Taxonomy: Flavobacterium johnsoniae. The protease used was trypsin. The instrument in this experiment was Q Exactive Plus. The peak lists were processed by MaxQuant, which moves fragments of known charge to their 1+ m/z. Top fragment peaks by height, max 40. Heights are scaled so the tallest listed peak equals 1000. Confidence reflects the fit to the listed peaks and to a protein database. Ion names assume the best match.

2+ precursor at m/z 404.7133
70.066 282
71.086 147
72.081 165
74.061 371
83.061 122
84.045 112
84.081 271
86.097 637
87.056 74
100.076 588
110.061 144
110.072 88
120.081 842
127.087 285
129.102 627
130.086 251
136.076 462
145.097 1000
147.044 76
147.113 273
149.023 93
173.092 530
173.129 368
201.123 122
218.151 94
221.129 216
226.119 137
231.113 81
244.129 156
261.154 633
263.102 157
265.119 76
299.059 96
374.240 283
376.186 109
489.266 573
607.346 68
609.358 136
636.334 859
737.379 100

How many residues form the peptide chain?
7 residues in total.

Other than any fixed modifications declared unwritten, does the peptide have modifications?
No.

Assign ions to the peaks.
| m/z | ion |
|---|---|
| 147.113 | y1 +K |
| 261.154 | y2 +N |
| 374.240 | y3 +L |
| 489.266 | y4 +D |
| 636.334 | y5 +F |
| 737.379 | y6 +T |
| 173.092 | b2 +AT |
| 129.102 | y1-H2O |
| 130.086 | y1-NH3 |
| 244.129 | y2-NH3 |
| 145.097 | a2 |
| 263.102 | int. FD |
| 376.186 | int. FDL |
| 74.061 | imm. T |
| 84.081 | imm. K-NH3 |
| 86.097 | imm. L/I |
| 87.056 | imm. N |
| 120.081 | imm. F |

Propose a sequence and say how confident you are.
ATFDLNK - confident

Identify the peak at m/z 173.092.
You are looking at b2 at m/z 173.092, which corresponds to the first 2 residues (AT), charge 1+.